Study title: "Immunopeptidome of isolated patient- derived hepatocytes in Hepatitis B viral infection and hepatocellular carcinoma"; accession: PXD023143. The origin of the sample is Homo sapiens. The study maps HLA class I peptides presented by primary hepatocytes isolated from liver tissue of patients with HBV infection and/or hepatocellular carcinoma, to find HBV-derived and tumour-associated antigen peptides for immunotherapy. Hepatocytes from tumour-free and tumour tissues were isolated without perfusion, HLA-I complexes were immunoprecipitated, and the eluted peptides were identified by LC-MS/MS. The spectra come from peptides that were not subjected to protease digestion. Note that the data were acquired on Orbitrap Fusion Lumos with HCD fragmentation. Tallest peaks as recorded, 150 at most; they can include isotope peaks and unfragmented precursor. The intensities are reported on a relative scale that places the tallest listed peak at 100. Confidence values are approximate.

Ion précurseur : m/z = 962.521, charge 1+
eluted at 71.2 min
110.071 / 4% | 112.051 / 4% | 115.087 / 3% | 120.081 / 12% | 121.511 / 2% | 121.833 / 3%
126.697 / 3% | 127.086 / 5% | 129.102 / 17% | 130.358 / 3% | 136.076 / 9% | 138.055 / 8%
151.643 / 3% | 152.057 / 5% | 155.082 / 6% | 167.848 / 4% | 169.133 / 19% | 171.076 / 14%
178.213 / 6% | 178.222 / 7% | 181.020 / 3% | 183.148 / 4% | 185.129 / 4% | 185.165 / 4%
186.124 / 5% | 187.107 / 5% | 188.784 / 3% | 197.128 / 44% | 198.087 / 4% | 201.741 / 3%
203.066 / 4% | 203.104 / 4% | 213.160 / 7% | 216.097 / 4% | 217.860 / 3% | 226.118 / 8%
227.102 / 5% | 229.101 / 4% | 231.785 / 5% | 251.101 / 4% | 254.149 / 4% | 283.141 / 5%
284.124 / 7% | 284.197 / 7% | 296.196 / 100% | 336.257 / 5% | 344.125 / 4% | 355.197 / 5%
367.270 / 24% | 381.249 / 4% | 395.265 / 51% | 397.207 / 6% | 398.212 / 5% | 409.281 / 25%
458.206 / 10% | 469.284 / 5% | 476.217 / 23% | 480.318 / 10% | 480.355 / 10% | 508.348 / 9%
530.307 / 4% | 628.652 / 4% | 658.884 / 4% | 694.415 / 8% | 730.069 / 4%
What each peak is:
296.196,b3
395.265,b4
197.128,b2
409.281,int PVVI
367.270,a4
169.133,a2
480.355,a5
480.318,int PVVIA
136.076,imm. Y
508.348,b5
694.415,b7
284.197,int VIA
251.101,y2-H2O
Likeliest peptide: VPVVIADSY - 98%
Elemental formula: C45H71N9O14; Intensity explained: 52%; Backbone bonds with an ion: 5 of 8; Precursor neutral mass: 961.514 Da